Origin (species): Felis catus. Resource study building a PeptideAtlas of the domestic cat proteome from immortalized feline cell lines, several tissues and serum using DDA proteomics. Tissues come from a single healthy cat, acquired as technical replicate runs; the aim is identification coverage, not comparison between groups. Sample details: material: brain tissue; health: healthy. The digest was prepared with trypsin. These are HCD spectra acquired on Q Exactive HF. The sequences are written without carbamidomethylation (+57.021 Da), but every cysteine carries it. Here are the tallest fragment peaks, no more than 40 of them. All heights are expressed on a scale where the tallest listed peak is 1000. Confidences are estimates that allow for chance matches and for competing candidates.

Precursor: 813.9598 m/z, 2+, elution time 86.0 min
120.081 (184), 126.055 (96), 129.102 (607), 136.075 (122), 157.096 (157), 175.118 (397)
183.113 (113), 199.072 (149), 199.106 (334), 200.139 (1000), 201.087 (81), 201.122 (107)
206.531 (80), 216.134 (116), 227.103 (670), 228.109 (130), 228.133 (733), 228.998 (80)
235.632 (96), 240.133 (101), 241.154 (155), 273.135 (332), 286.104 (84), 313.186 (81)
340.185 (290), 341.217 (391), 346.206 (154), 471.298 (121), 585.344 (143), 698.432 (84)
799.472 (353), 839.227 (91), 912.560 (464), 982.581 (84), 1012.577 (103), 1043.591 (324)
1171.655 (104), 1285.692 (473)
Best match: no peptide assigned
Neutral mass: 1625.905 Da